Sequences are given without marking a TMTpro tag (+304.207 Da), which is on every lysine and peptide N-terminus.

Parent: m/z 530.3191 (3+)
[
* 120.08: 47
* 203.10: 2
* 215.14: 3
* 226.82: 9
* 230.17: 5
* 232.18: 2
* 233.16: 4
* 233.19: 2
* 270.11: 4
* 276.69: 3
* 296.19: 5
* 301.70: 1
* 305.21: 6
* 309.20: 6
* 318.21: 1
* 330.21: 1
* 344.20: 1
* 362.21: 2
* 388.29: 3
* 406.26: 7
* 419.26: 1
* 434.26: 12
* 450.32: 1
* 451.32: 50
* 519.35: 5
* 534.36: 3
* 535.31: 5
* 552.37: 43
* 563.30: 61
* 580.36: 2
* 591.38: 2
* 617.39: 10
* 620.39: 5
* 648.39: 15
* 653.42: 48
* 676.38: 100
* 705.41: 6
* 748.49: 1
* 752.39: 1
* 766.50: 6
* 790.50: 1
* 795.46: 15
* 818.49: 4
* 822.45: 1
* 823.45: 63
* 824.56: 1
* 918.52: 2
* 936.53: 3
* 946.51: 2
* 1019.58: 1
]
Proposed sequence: EELFITTK [99%]
Formula: C61[13C]14H123N11[15N]4O21
Error: -0.9 ppm
Share of listed intensity explained: 86%
Backbone bonds with an ion: 7 of 7
Order taken from the database: none
Peak assignments: [(120.08, "Imm-F"), (203.10, "TT internal"), (215.14, "IT internal"), (276.69, "y2^2+"), (305.21, "cleaved tag"), (318.21, "y3-H2O^2+"), (344.20, "FIT-H2O internal"), (362.21, "FIT internal"), (406.26, "a1"), (434.26, "b1"), (451.32, "y1"), (534.36, "y2-H2O"), (535.31, "a2"), (552.37, "y2"), (563.30, "b2"), (648.39, "a3"), (653.42, "y3"), (676.38, "b3"), (748.49, "y4-H2O"), (766.50, "y4"), (795.46, "a4"), (823.45, "b4"), (918.52, "b5-H2O"), (936.53, "b5"), (1019.58, "b6-H2O")]

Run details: Proteins were digested with trypsin. The spectra were recorded on Orbitrap Fusion Lumos.